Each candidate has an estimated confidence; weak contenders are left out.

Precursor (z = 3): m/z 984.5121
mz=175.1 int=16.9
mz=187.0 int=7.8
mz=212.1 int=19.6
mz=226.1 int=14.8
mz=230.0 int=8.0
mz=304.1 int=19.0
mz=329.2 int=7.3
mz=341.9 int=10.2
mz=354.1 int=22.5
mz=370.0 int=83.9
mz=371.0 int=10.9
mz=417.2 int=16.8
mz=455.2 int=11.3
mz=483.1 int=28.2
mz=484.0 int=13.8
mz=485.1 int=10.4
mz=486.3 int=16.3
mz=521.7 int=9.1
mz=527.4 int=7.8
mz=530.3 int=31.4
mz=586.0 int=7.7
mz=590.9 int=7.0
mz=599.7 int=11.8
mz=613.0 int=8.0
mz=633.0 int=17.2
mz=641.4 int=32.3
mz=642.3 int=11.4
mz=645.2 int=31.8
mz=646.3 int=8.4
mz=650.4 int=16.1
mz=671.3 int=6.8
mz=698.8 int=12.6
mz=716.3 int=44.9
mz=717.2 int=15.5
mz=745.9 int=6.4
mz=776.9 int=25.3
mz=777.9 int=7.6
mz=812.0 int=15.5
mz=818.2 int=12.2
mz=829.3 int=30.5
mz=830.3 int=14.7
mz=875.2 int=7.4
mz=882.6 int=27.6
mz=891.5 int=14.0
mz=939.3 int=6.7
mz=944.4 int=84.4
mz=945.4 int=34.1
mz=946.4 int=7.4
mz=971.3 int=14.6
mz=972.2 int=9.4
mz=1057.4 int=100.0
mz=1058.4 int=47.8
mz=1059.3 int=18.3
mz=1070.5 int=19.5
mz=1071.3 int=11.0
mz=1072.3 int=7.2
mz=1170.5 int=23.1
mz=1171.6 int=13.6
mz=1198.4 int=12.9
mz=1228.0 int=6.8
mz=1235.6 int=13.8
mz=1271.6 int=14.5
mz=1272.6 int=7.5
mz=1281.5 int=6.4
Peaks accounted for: 1057.4: y9, 944.4: y8, 370.0: b3, 1058.4: y9 iso1, 716.3: y6, 945.4: y8 iso1, 645.2: y5, 530.3: y4, 829.3: y7, 483.1: b4, 776.9: b13^2, 1170.5: y10, 304.1: y2, 175.1: y1, 417.2: y3, 717.2: y6 iso1, 830.3: y7 iso1, 1271.6: y11, 891.5: b15^2, 1235.6: y21^2, 1171.6: y10 iso1, 455.2: a4, 371.0: b3 iso1, 646.3: y5 iso1, 586.0: y10^2, 1272.6: y11 iso1
Proposed sequence: C(pyrocam)LLLPQQMKDENVQTIIDLADILER
Conf.: 0.70
Runners-up: none close
Precursor neutral mass: 2950.514 Da

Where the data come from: Species in the dataset: Drosophila melanogaster and Homo sapiens. The sample: strain: S2. The protease used was trypsin. For these measurements the instrument was Orbitrap Fusion. Expect fragment mass errors of up to 0.5 m/z.